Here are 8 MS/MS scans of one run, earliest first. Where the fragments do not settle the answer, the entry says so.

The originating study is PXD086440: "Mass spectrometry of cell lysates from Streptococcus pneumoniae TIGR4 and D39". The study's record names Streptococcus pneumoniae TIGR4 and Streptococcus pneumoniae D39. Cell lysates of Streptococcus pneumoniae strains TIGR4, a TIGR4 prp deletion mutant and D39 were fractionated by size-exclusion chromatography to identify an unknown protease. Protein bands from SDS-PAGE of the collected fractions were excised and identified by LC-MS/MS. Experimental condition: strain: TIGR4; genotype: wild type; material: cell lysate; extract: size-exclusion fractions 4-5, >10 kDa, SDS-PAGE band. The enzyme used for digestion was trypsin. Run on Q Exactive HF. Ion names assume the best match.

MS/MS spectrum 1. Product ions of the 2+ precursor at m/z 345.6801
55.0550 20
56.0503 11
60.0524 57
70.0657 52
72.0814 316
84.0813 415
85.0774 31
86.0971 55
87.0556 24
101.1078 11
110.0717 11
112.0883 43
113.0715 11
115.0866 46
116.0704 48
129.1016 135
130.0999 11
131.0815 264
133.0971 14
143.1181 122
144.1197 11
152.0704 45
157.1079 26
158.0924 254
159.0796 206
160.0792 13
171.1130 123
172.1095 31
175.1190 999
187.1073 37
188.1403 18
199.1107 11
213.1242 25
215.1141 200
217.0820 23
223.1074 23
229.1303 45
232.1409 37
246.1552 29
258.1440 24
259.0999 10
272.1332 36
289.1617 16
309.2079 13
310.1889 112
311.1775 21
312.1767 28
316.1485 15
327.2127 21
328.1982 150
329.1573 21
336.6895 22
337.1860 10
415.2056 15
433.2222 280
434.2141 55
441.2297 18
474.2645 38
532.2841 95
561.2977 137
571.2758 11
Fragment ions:
  175.1190 y1 +R
  232.1409 y2 +G
  289.1617 y3 +G
  532.2841 y6 +VSG
  258.1440 b3 +SAV
  157.1079 y1-18
  158.0924 y1-17
  215.1141 y2-17
  272.1332 y3-17
  329.1573 y4-17
  415.2056 y5-18
  131.0815 a2
  143.1181 internal AV-28
  171.1130 internal AV
  187.1073 internal VS
  72.0814 V immonium
  112.0883 R-17 immonium
  144.1197 internal AV-28 iso1
Best candidate: SAVSGGGR
Confidence: fair, 70%
Also possible: none

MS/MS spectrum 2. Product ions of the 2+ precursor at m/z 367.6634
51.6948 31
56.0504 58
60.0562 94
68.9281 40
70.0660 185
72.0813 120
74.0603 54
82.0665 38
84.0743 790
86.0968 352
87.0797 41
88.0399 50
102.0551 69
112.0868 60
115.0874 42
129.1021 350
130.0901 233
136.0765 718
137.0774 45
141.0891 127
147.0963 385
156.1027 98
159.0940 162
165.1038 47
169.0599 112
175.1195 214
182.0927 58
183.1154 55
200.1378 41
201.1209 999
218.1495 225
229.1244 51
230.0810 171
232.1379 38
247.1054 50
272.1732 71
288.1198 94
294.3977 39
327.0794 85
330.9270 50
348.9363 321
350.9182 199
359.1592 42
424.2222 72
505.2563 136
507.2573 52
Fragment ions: -
Best candidate: unidentified

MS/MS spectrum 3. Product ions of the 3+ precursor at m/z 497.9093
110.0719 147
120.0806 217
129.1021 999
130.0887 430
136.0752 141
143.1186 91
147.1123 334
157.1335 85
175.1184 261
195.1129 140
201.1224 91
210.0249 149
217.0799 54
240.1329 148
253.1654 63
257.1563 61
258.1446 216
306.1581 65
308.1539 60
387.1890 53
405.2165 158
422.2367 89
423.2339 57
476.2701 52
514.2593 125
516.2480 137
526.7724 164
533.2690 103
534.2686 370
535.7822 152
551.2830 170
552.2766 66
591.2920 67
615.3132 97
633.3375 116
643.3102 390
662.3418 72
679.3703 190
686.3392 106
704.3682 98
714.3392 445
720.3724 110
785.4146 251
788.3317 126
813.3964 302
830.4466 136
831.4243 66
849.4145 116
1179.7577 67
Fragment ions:
  175.1184 y1 +R
  306.1581 y2 +M
  534.2686 y4 +EV
  633.3375 y5 +V
  704.3682 y6 +A
  788.3317 b7
Best candidate: KAEQTDDAVEVMR
Confidence: good, 90%
Also possible: none
Bond coverage: 5 of 12 | Order taken from the database: K1-D7, E10-V11
Probably mixed in: LRDEEAVKEFQK [z=3] - y1 147.1123, y3 422.2367, b4 514.2593, y4 551.2830, y5 679.3703, b6 714.3392

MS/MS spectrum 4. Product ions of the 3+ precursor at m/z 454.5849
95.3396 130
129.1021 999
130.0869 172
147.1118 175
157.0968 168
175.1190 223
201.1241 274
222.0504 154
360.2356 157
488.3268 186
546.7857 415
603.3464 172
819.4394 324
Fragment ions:
  147.1118 y1 +K
  360.2356 y3 +GR
  488.3268 y4 +K
  603.3464 y5 +D
  819.4394 y7 +TD
  546.7857 y10^2 +SSV
  157.0968 b2 +GV
  130.0869 y1-17
  129.1021 a2
  201.1241 internal IS
Best candidate: GVISSVTDDKGRK
Confidence: firm, 99%
Also possible: none
Bond coverage: 7 of 12 | Order taken from the database: G1-V2, S4-V6, T7-D8, G11-R12

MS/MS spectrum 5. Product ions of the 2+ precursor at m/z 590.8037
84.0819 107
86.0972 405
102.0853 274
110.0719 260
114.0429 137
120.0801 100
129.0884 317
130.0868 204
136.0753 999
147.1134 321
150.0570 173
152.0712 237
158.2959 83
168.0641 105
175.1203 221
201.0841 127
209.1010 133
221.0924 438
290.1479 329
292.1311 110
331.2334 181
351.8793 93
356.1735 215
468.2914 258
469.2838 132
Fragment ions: -
Best candidate: unassigned

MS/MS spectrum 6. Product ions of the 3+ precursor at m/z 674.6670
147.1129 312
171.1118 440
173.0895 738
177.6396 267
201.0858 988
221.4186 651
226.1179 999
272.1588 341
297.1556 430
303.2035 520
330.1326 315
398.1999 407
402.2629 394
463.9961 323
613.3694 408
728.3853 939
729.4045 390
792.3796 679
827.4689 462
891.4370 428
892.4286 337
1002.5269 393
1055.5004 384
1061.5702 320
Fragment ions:
  147.1129 y1 +K
  303.2035 y3 +GV
  792.3796 y8
  201.0858 b2 +AE
  330.1326 b3 +E
  613.3694 y7-64
  1061.5702 y11-64
  173.0895 a2
  272.1588 internal GIT
  297.1556 internal PQA
Best candidate: AEEAGITPQAYVDGM[Oxidation]AVGVK
Confidence: good, 90%
Also possible: none
Bond coverage: 5 of 19 | Order taken from the database: A1-E2, A4-V12, D13-V17, G18-V19

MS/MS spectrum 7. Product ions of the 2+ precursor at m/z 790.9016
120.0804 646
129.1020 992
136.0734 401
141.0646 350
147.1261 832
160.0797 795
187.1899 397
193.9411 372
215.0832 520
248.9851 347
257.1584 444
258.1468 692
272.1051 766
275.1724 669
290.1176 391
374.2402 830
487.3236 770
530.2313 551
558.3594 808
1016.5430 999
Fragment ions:
  275.1724 y2 +QK
  374.2402 y3 +V
  487.3236 y4 +L
  558.3594 y5 +A
  1016.5430 y10
  290.1176 b3 +MTG
  129.1020 y1-18
  257.1584 y2-18
  258.1468 y2-17
  215.0832 b2-18
  272.1051 b3-18
  120.0804 F immonium
Best candidate: MTGAGFGGC[Carbamidomethyl]AIALVQK
Confidence: good, 90%
Also possible: none
Bond coverage: 6 of 15 | Order taken from the database: M1-G3, A4-F6, G7-I11, Q15-K16

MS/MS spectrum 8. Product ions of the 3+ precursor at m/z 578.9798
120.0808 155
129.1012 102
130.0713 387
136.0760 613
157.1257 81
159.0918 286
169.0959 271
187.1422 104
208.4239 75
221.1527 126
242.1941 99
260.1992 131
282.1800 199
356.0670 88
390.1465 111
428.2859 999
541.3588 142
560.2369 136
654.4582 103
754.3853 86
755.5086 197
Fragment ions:
  260.1992 y2 +IK
  428.2859 y4 +PA
  654.4582 y6 +LI
  755.5086 y7 +T
  390.1465 b3 +M[Oxidation]QN
  136.0760 Y immonium
  159.0918 W immonium
Best candidate: M[Oxidation]QNLGWAYTLIPAIK
Confidence: good, 90%
Also possible: none
Bond coverage: 5 of 14 | Order taken from the database: M1-N3, L4-Y8, P12-A13, I14-K15